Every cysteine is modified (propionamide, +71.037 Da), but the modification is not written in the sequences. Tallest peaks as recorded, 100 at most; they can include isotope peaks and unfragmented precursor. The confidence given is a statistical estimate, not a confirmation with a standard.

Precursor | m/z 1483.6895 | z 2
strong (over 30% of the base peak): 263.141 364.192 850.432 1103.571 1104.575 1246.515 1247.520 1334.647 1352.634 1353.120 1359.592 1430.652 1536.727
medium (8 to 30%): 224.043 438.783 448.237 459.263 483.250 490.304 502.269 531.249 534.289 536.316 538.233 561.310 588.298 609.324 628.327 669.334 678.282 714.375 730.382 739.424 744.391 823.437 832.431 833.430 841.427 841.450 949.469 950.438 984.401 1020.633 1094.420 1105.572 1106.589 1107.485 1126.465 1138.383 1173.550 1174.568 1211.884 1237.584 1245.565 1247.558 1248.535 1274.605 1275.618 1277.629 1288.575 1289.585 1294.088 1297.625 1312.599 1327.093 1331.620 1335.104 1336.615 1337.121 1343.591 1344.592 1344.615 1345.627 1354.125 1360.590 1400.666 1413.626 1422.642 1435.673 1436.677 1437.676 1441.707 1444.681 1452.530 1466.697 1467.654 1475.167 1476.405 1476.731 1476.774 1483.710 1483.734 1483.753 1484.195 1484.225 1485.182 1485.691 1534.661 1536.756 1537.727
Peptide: FDFQGTCNYVLATTGCPGVSTQGLTPF
Estimated probability: 0.99
Matched intensity: 44% | From protein: IgGFc-binding protein (FCGBP, Q9Y6R7) | Species: Homo sapiens | Termini: one end was not made by the enzyme
Peak assignments:
- 263.141: y2
- 364.192: y3
- 459.263: y4-18
- 534.289: y5
- 538.233: b4
- 678.282: b6-18
- 832.431: y8-18
- 833.430: y8-18+i
- 850.432: y8
- 984.401: b8
- 1103.571: y11
- 1104.575: y11+i
- 1105.572: y11+2i
- 1246.515: b10
- 1247.520: b10+i
- 1277.629: y12
- 1331.620: a11
- 1334.647: y13
- 1359.592: b11
- 1360.590: b11+i
- 1413.626: b12-17
- 1430.652: b12
- 1435.673: y14
- 1475.167: prec-17(2+)
- 1536.727: y15
- 1537.727: y15+i

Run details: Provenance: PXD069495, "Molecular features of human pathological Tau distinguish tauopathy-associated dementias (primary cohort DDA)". The sample under study is from Homo sapiens. Sample conditions: material: cerebral cortex; clinical group: Alzheimer disease; extract: sarkosyl-insoluble fraction. Digestion enzyme: trypsin. MS/MS acquired on timsTOF Pro.